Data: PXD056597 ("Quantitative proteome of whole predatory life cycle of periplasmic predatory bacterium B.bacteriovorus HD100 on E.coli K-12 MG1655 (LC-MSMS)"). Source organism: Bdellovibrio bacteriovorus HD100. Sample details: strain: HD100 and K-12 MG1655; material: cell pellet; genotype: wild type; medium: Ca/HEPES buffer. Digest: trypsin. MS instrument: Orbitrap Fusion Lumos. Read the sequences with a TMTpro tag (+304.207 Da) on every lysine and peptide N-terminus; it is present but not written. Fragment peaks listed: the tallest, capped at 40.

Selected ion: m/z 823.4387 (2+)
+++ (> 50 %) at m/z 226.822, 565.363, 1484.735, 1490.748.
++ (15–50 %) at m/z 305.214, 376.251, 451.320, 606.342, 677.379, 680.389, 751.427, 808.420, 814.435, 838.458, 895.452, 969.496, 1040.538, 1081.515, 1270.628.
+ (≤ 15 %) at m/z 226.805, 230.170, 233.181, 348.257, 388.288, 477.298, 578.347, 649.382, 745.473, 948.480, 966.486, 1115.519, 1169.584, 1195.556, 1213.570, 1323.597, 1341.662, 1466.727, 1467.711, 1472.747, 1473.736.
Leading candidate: ATEAMSADNK - confident
Modified residues: only the fixed ones; Calculated monoisotopic mass: 1644.8638 Da; Mass error: -0.6 ppm; Matched intensity: 61%; Backbone bonds with an ion: 9 of 9; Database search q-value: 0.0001; Species: Bdellovibrio bacteriovorus; Observed mass: 1644.863 Da
Peak annotations: 305.214: intact tag; 348.257: a1; 376.251: b1; 451.320: y1; 477.298: b2; 565.363: y2; 578.347: a3; 606.342: b3; 649.382: a4; 677.379: b4; 680.389: y3; 751.427: y4; 808.420: b5; 814.435: p-H2O²⁺; 838.458: y5; 895.452: b6; 948.480: b7-H2O; 966.486: b7; 969.496: y6; 1040.538: y7; 1081.515: b8; 1169.584: y8; 1195.556: b9; 1270.628: y9